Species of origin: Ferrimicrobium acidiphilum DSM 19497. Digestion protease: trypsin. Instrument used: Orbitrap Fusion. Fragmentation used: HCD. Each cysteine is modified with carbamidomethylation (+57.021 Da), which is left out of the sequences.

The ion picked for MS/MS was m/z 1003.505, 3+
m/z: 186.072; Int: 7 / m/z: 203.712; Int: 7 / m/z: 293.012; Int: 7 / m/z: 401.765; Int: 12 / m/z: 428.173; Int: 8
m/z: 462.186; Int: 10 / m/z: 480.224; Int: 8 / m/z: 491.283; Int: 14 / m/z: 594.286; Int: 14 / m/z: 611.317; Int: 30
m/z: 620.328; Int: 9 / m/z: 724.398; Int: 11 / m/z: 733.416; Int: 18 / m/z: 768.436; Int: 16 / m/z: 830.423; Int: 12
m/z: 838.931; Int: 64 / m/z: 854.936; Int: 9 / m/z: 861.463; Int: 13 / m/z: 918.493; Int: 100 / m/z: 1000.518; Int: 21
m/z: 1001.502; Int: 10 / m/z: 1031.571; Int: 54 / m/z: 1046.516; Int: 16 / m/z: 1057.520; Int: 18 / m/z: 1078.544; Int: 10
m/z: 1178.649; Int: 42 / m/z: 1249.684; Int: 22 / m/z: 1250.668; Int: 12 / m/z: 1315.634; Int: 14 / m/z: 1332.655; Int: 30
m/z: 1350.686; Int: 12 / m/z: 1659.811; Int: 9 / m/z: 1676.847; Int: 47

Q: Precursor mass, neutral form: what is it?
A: Computed: 3007.493 Da. Method: (m/z − 1.00728) × 3.

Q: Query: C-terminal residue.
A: K (lysine).

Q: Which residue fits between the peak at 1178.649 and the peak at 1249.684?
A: For a gap of 71.035, the match is alanine (A), with residue mass 71.037.

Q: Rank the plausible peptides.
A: ATNPGAVLEFGFQPNDTAFLGQLQ(+0.98)SSGIK
Certainty: confident

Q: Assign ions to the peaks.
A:
* 491.283 = y5
* 620.328 = y6
* 733.416 = y7
* 861.463 = y8
* 918.493 = y9
* 1031.571 = y10
* 1178.649 = y11
* 1249.684 = y12
* 1676.847 = y16
* 838.931 = y16²⁺
* 1078.544 = y20²⁺
* 611.317 = b7
* 724.398 = b8
* 1000.518 = b10
* 1057.520 = b11
* 1332.655 = b13
* 1659.811 = y16-NH3
* 830.423 = y16-NH3²⁺
* 594.286 = b7-NH3
* 1315.634 = b13-NH3
* 480.224 = internal-FGFQ